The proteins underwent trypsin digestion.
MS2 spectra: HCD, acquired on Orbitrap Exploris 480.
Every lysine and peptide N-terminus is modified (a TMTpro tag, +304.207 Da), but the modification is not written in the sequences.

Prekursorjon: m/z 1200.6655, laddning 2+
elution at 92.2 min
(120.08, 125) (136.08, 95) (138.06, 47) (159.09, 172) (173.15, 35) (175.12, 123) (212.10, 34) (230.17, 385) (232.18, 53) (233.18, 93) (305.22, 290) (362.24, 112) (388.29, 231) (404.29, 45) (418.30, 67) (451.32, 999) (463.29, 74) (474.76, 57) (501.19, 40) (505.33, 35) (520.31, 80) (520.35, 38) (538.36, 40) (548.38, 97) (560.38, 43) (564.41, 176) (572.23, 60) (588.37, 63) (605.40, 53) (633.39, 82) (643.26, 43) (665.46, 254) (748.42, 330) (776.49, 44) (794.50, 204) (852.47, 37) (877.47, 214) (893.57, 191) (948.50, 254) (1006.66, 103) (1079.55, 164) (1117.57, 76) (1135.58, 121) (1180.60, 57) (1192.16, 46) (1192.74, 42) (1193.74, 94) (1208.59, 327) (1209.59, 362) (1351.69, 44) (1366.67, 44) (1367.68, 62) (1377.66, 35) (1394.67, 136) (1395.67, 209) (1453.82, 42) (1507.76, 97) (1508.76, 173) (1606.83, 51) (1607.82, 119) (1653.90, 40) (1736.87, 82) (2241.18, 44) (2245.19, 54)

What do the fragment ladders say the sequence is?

Precursor m/z = 1200.6655, charge = 2+, neutral mass = 2399.316 Da.

y ions: C-terminus first, starting mass water plus a proton (19.018):
y1 451.32: +432.30 = K(+304.21)
y2 564.41: +113.09 = L/I
y3 665.46: +101.05 = T
y4 794.50: +129.04 = E
y5 893.57: +99.07 = V
y6 1006.66: +113.09 = L/I
y7 1192.74: +186.08 = W
From the last y ion up to MH+: 1207.58 = a gap (residues unknown)

We read the b series from the N-terminus, starting from a proton (1.007):
b1 362.24: +361.23 = G with the terminal +304.21
b2 463.29: +101.05 = T
b3 520.31: +57.02 = G
b4 633.39: +113.08 = L/I
b5 748.42: +115.03 = D
b6 877.47: +129.05 = E
b7 948.50: +71.03 = A
b8 1079.55: +131.05 = M
b9 1208.59: +129.04 = E
b10 1394.67: +186.08 = W
b11 1507.76: +113.09 = L/I
b12 1606.83: +99.07 = V

Record: peptide GTGLDEAMEWLVETLK, matched; mass 2399.290 Da, calculated. The masses do not tell L from I, so that choice is not read from the ladders.

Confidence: near certain, 99%
Matched peaks: immonium W (159.09); intact tag (305.22); b_1 (362.24); y_1 (451.32); b_2 (463.29); b_3 (520.31); y_2 (564.41); a_4 (605.40); b_4 (633.39); y_3 (665.46); b_5 (748.42); y_4-H2O (776.49); y_4 (794.50); b_6 (877.47); y_5 (893.57); b_7 (948.50); y_6 (1006.66); b_8 (1079.55); a_9 (1180.60); y_7 (1192.74); b_9 (1208.59); b_9 M+1 (1209.59); a_10 (1366.67); a_10 M+1 (1367.68); b_10 (1394.67); b_10 M+1 (1395.67); b_11 (1507.76); b_11 M+1 (1508.76); b_12 (1606.83)